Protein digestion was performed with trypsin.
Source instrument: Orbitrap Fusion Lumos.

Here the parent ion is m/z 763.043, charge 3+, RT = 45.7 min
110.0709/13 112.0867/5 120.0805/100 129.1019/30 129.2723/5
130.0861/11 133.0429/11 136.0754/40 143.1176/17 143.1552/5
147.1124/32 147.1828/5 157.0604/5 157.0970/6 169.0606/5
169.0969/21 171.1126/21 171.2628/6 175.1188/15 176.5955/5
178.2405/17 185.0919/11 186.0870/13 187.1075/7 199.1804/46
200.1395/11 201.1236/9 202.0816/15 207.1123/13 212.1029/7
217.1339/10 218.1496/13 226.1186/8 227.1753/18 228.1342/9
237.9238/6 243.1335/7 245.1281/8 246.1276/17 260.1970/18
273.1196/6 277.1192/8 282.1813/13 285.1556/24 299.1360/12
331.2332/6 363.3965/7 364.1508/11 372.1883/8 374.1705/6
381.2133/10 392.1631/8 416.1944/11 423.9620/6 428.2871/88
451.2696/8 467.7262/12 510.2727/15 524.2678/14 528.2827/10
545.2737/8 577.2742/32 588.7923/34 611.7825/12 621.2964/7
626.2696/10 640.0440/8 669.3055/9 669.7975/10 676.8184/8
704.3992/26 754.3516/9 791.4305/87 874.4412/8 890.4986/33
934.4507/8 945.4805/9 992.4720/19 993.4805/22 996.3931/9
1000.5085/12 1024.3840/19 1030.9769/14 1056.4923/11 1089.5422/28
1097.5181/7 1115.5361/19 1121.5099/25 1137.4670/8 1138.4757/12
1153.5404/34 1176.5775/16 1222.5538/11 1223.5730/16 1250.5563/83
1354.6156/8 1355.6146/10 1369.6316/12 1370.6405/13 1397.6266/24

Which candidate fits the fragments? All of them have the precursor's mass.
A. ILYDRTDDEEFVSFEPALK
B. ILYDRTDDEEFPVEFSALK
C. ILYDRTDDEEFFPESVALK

A, which is ILYDRTDDEEFVSFEPALK. How many b and y ions match? 13 for A, 10 for B and 10 for C.

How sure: confident, 99%
Fragment ions: imm R-NH3 (112.0867), imm F (120.0805), y1-H2O (129.1019), y1-NH3 (130.0861), imm Y (136.0754), y1 (147.1124), internal PA (169.0969), internal VS (187.1075), a2 (199.1804), b2 (227.1753), y2 (260.1970), internal EF (277.1192), internal PAL (282.1813), y3 (331.2332), internal SFE (364.1508), internal FEP (374.1705), y4 (428.2871), y6 (704.3992), y13-H2O 2+ (754.3516), y7 (791.4305), y8 (890.4986), b8 (992.4720), b8 13C (993.4805), y17 2+ (1030.9769), b9 (1121.5099), a10 (1222.5538), b10 (1250.5563), a11 (1369.6316), a11 13C (1370.6405), b11 (1397.6266)